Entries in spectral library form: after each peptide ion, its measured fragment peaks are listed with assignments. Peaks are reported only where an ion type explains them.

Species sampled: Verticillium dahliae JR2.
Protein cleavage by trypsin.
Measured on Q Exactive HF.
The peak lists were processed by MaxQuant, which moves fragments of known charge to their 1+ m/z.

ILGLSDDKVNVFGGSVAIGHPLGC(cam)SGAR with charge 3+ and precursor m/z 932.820
195.0877 3 int(GH)
199.1808 15 a2
227.1755 10 b2
284.1969 20 b3
477.7325 6 y9^2+
506.2417 4 y10^2+
607.2630 9 y6
720.3444 5 y7
817.3983 100 y8
871.4429 3 y18^2+
928.4742 8 y19^2+
941.5276 8 b9
954.4591 16 y9
977.9980 6 y20^2+
990.5370 3 b20^2+
1011.4799 49 y10
1055.5621 4 b10
1124.5616 17 y11
1154.6514 6 b11
1195.6016 30 y12
1294.6633 4 y13
1484.7656 6 b15-18
1495.7382 17 y16
1642.8065 14 y17
1842.9790 4 b19
Chance of being right: 99%

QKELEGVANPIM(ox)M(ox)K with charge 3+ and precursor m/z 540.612
129.1025 83 y1-18
130.0864 20 y1-17
147.1132 24 y1
228.1353 19 int(GVA)
240.1341 22 b2-17
294.1459 8 y2
377.1862 30 y3-64
441.1826 21 y3
490.2682 7 y4-64
554.2662 8 y4
587.3245 64 y5-64
651.3195 100 y5
667.3412 19 b6-18
668.3320 9 b6-17
685.3458 8 b6
701.3627 10 y6-64
766.3991 32 b7-18
836.4037 8 y7
Chance of being right: 90%

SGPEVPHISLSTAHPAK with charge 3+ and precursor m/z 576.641
127.0869 16 int(GP-28)
129.1026 22 y1-18
145.0607 14 b2
147.1133 23 y1
155.0813 13 int(GP)
199.1075 22 int(PE-28)
207.1254 15 int(PH-28)
218.1503 13 y2
227.1027 48 int(PE)
235.1194 71 int(PH)
284.1248 14 int(GPE)
315.2032 88 y3
326.1718 22 int(PEV)
348.2025 9 int(PHI)
371.1569 9 b4
452.2619 11 y4
523.2955 11 y5
560.2819 59 int(PEVPH)
581.3207 10 y11^2+
624.3460 10 y6
679.3795 9 y13^2+
711.3788 47 y7
824.4661 17 y8
911.4966 100 y9
1024.5854 34 y10
1258.6949 49 y12
Chance of being right: 99%